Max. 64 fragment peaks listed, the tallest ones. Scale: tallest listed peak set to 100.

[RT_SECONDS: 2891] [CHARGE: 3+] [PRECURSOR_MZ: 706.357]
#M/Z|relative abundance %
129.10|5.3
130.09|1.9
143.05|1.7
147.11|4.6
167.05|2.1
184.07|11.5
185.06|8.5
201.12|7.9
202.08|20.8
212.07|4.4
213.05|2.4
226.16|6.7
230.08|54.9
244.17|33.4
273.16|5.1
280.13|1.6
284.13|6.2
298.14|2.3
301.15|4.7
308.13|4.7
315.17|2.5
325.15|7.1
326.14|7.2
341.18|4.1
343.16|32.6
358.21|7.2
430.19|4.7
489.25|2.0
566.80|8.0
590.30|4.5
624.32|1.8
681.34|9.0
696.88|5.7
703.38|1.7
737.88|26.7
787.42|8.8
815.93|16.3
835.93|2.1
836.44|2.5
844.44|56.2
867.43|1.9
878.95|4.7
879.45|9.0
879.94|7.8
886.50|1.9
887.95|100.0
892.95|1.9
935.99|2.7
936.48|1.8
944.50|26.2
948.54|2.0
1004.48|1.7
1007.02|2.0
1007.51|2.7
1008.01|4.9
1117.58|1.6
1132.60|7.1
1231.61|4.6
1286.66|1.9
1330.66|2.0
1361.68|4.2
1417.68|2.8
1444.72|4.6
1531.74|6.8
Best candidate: NDLSGGVLNDWSRITMNPK
How sure: 99%
Modified residues: none
Calculated mass: 2116.0371 Da
Bonds covered: 15 of 18
Protein match: Ectodysplasin-A (EDA, Q92838)
Residues: 264-282
Taxon: Homo sapiens
Peaks accounted for: y1 +K at 147.11, y2 +P at 244.17, y3 +N at 358.21, y4 +M at 489.25, y5 +T at 590.30, y6 +I at 703.38, y9 +WSR at 1132.60, y9++ at 566.80, y10++ +D at 624.32, y11 +N at 1361.68, y11++ at 681.34, y12++ +L at 737.88, y13++ +V at 787.42, y14++ +G at 815.93, y15++ +G at 844.44, y16++ +S at 887.95, y17++ +L at 944.50, b2 +ND at 230.08, b3 +L at 343.16, b4 +S at 430.19, y1-H2O at 129.10, y1-NH3 at 130.09, y2-H2O at 226.16, y3-NH3 at 341.18, y16-H2O++ at 878.95, y17-NH3++ at 935.99, b2-H2O at 212.07, b2-NH3 at 213.05, b3-H2O at 325.15, b3-NH3 at 326.14, a2 at 202.08, a3 at 315.17, int. LS at 201.12, int. SGGV at 301.15, y16-H2O++ isotope at 879.45

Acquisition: Species sampled: Homo sapiens. Protease for the digest: trypsin. Frag. method: HCD.